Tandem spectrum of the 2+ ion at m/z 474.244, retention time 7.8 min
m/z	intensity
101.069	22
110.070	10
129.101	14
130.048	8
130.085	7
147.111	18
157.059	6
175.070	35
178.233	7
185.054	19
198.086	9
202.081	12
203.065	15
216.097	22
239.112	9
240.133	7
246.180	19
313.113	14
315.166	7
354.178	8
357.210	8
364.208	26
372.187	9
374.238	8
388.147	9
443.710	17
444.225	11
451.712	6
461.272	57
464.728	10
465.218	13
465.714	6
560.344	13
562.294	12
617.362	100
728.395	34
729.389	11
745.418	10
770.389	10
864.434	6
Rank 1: DSQGVSQVK - 99%
Mods: none | Intensity explained: 74% | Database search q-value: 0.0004 | Source protein: Uncharacterized protein (I4F81_009470, A0ACC3C9J2) | Residues: 56-64 | Stretches of unproven order: D1-S2
Assignments:
m/z 101.069: imm Q
m/z 129.101: y1-H2O
m/z 130.085: y1-NH3
m/z 147.111: y1
m/z 175.070: a2
m/z 185.054: b2-H2O
m/z 198.086: internal SQ-H2O
m/z 203.065: b2
m/z 216.097: internal SQ
m/z 246.180: y2
m/z 313.113: b3-H2O
m/z 315.166: internal VSQ
m/z 357.210: y3-NH3
m/z 364.208: y7-H2O++
m/z 372.187: internal SQGV
m/z 374.238: y3
m/z 388.147: b4
m/z 461.272: y4
m/z 560.344: y5
m/z 617.362: y6
m/z 728.395: y7-NH3
m/z 745.418: y7

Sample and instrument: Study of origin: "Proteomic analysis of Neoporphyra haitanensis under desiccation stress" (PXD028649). The biological source of the sample is Pyropia haitanensis. Digestion protease: trypsin. Instrument: Orbitrap Fusion Lumos, HCD.